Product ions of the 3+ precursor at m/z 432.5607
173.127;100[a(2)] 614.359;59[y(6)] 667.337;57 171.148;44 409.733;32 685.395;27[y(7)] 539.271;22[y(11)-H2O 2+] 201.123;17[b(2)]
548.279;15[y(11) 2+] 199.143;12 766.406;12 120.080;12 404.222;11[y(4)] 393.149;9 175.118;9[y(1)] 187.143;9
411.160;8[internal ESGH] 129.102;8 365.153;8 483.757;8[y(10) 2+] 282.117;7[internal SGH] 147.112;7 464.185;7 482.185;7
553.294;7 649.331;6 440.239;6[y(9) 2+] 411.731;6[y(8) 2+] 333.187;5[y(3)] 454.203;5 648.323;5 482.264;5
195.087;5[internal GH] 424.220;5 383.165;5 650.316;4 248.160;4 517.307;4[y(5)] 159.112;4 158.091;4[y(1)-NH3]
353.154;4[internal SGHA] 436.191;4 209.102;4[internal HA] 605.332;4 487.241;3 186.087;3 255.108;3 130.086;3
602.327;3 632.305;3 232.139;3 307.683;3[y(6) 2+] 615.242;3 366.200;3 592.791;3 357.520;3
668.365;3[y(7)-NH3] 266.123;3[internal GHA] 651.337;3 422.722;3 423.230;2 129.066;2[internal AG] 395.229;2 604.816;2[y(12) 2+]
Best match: SLESGHAPLAGTR
Probability: 0.99
Calculated monoisotopic mass: 1294.6630 Da | Explained intensity: 51% | Backbone bonds with an ion: 11 of 12 | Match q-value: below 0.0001 | From protein: E3 ubiquitin-protein ligase UBR5 (ubr-5, G5EDT9) | Residues: 2416-2428 | Protein's organism: Caenorhabditis elegans | Precursor neutral mass: 1294.660 Da

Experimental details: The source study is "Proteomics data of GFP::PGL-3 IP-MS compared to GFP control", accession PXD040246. Biological source: Caenorhabditis elegans. Proteolytic enzyme: trypsin. MS/MS on Orbitrap Exploris 480, fragmentation by HCD.